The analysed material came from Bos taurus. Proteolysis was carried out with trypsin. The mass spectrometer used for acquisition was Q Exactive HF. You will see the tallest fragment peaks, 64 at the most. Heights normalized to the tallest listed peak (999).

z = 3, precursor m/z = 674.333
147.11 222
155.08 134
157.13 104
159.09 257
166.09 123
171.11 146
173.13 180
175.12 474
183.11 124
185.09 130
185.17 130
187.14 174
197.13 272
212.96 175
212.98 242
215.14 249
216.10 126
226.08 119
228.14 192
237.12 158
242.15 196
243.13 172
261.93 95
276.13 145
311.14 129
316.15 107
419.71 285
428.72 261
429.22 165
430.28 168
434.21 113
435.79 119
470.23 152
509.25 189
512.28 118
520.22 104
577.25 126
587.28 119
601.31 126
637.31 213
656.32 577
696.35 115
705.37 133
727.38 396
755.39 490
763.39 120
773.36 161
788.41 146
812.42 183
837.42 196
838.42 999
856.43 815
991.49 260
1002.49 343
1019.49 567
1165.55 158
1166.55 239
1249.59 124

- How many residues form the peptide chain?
  17 amino acid residues.

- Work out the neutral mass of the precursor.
  That works out to 2019.977 Da: (m/z − 1.00728) × 3.

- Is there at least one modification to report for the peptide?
  Modifications to report: none.

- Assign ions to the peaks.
  228.14 y4^2 | 512.28 y5 | 727.38 y7 | 1002.49 y9 | 1165.55 y10 | 470.23 b4 | 656.32 b5 | 755.39 b6 | 856.43 b7 | 428.72 b7^2 | 1019.49 b8 | 1166.55 b9 | 837.42 y8-H2O | 1249.59 y11-NH3 | 838.42 b7-H2O | 419.71 b7-H2O^2 | 991.49 a8 | 185.09 internal-PS | 216.10 internal-NT | 276.13 internal-FQ | 311.14 internal-YF | 159.09 imm(W)

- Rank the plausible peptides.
  RPSEWVTYFQNTGHVSL
Match confidence: 0.99

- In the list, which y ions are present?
  y4, y5, y7, y9 and y10.

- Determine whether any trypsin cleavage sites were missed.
  Zero missed sites.

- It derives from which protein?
  Kynurenine 3-monooxygenase (KMO, A0A3Q1M294), residues 455 to 471.